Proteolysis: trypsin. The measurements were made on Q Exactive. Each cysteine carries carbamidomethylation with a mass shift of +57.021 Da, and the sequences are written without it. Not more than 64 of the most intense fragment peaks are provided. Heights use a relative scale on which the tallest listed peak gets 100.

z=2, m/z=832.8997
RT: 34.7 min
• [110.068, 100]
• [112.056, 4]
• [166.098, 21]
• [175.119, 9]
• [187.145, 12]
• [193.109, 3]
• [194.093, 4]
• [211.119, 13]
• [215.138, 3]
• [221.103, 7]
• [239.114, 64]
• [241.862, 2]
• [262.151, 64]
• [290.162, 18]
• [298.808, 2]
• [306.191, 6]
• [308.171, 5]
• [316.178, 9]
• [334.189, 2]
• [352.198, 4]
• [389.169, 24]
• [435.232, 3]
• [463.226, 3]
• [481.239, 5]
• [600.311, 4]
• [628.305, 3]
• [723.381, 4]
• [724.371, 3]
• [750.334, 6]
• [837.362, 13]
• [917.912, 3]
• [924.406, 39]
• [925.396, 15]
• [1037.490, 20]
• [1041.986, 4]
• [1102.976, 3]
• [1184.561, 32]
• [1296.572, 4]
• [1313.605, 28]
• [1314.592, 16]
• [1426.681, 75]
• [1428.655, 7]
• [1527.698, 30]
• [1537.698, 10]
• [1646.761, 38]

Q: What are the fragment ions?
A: 175.12 (y1+); 187.15 (internal TI-CO); 211.12 (a2+); 215.14 (internal TI); 221.10 (b2-H2O+); 239.11 (b2+); 262.15 (y2+); 334.19 (b3-H2O+); 352.20 (b3+); 463.23 (b4-H2O+); 481.24 (b4+); 600.31 (a5+); 628.31 (b5+); 723.38 (b6-H2O+); 750.33 (y7+); 837.36 (y8+); 924.41 (y9+); 1037.49 (y10+); 1184.56 (y11+); 1296.57 (y12-NH3+); 1313.61 (y12+); 1426.68 (y13+)

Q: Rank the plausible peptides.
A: HTIEFLSSGTSQDSR, probability 99%

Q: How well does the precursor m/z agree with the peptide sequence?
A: Expected m/z 832.8974; deviation +2.8 ppm.